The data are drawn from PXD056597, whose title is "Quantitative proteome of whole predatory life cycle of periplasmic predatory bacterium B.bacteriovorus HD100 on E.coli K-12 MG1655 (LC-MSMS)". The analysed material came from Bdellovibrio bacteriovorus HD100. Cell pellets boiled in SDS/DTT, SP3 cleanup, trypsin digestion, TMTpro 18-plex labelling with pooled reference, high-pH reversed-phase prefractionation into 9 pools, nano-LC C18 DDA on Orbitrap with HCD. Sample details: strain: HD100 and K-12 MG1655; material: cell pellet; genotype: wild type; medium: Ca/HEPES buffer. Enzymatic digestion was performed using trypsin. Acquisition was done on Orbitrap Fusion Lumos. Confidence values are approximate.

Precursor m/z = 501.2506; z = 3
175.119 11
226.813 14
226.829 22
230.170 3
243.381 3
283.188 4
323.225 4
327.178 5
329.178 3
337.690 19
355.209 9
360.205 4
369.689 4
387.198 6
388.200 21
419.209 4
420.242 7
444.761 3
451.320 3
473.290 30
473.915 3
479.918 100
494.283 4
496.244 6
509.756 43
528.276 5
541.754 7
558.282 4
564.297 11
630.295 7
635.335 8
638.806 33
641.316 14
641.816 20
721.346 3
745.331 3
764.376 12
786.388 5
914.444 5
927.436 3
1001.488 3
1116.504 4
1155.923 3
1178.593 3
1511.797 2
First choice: [TMTpro]-DSGAEYRPM[Oxidation]R
Match confidence: 99%
Mods: a TMTpro tag on the N-terminus and oxidation on M9
Molecular formula: C56[13C]7H101N17[15N]2O21S
Matched intensity: 50%
Bond coverage: 7 of 9
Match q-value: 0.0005
Protein match: Signal peptide peptidase (sppA, Q6MP04)
Protein's organism: Bdellovibrio bacteriovorus
Measured neutral mass: 1500.730 Da
Fragment ions: 175.119 y1+ | 337.690 y5-CH4SO++ | 355.209 y3-CH4SO+ | 369.689 y5++ | 419.209 y3+ | 420.242 b1+ | 479.918 precursor-CH4SO+++ | 509.756 y9-CH4SO++ | 541.754 y9++ | 558.282 y4-NH3+ | 564.297 b3+ | 635.335 b4+ | 721.346 y5-NH3+ | 764.376 b5+ | 927.436 b6+